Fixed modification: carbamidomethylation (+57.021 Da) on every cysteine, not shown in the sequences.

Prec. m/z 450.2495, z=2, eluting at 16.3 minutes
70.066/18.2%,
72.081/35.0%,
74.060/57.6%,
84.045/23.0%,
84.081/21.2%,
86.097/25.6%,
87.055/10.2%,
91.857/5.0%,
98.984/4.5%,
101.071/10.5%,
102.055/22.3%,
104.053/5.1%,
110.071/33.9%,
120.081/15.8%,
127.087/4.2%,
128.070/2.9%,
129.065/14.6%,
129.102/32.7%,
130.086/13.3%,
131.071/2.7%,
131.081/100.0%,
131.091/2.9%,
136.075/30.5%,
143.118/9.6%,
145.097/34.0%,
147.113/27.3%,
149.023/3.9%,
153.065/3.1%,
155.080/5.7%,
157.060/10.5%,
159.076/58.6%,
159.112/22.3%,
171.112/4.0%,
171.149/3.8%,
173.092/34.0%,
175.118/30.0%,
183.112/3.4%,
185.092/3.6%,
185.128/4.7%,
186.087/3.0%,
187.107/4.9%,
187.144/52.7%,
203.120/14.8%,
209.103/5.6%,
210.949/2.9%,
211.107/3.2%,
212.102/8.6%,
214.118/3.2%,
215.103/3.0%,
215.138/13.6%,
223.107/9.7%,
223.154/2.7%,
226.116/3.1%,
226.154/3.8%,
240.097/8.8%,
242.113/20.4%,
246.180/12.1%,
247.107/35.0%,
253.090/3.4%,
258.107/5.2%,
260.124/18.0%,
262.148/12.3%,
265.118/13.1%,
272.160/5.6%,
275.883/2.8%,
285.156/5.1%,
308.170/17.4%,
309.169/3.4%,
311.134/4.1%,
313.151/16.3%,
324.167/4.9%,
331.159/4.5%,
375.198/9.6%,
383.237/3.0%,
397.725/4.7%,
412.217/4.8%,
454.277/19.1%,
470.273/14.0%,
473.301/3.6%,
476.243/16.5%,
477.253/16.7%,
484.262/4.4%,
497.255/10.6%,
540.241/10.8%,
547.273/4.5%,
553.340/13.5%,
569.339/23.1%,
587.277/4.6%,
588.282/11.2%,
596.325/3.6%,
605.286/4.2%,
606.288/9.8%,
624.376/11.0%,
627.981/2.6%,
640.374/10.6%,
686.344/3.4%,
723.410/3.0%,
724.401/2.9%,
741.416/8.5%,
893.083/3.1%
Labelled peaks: imm. V at 72.081 | imm. T at 74.060 | imm. K-NH3 at 84.081 | imm. H at 110.071 | y(1)-H2O at 129.102 | y(1)-NH3 at 130.086 | a(2) at 131.081 | y(1) at 147.113 | b(2) at 159.076 | b(3)-H2O at 242.113 | y(2) at 246.180 | b(3) at 260.124 | internal TAV at 272.160 | b(4)-H2O at 313.151 | internal VAH[Oxidation] at 324.167 | b(4) at 331.159 | y(8)-H2O(2+) at 397.725 | b(5)-H2O at 412.217 | y(4) at 470.273 | y(5) at 569.339 | y(6) at 640.374 | y(7)-H2O at 723.410 | y(7)-NH3 at 724.401 | y(7) at 741.416
Likeliest peptide: SATAVAH[Oxidation]VK
Confidence in the match: 60%
Other contenders: nothing close

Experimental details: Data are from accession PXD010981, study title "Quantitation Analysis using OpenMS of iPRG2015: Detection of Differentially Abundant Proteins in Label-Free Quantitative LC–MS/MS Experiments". Sample origin: Saccharomyces cerevisiae. The sample: strain: S288c (ATCC 204508); material: tryptic digest of whole cells with spiked-in protein digests; spike-in mixture: sample 1. The protease here was trypsin. MS instrument: Q Exactive | fragmentation: HCD.